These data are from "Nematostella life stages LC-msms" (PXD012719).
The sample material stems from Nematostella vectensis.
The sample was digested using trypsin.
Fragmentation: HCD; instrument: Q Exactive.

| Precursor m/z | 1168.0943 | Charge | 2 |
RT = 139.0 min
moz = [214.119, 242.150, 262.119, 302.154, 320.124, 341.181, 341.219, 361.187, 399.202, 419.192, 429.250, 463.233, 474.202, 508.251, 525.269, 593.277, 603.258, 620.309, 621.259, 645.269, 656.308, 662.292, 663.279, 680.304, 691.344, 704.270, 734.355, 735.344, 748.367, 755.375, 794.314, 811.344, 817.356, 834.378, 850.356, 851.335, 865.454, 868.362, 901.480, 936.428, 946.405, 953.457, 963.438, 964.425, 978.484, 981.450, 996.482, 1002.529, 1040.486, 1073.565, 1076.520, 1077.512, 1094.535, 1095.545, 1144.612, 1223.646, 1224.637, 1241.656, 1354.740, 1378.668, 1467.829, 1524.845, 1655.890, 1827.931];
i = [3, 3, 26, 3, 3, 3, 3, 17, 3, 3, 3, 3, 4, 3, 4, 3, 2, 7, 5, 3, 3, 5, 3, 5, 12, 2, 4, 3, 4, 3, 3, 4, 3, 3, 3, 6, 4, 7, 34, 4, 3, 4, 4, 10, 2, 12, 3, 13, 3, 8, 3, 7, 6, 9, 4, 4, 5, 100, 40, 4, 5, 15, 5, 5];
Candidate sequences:
  FNVFGDMGILPAATPIANEMVK, probability 99%
Molecular formula: C106H167N25O30S2
Monoisotopic mass: 2334.1752 Da
Error: -0.5 ppm
Intensity explained: 83%
Bonds covered: 14 of 21
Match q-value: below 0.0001
Taxon: Nematostella vectensis
Fragment ions: 620.31 [y5], 691.34 [y6], 901.48 [y8], 1002.53 [y9], 1073.57 [y10], 1144.61 [y11], 1241.66 [y12], 1354.74 [y13], 1467.83 [y14], 1524.85 [y15], 1655.89 [y16], 1827.93 [y18], 262.12 [b2], 361.19 [b3], 508.25 [b4], 680.30 [b6], 811.34 [b7], 868.36 [b8], 981.45 [b9], 1094.54 [b10], 1223.65 [y12-H2O], 1224.64 [y12-NH3], 662.29 [b6-H2O], 663.28 [b6-NH3], 794.31 [b7-NH3], 850.36 [b8-H2O], 851.34 [b8-NH3], 963.44 [b9-H2O], 964.43 [b9-NH3], 1076.52 [b10-H2O], 1077.51 [b10-NH3], 953.46 [a9], 214.12 [int(NV)], 302.15 [int(MGI)], 320.12 [int(FGD)], 341.18 [int(PAAT)], 419.19 [int(VFGD)], 474.20 [int(NEMV)], 525.27 [int(PIANE)], 656.31 [int(PIANEM)]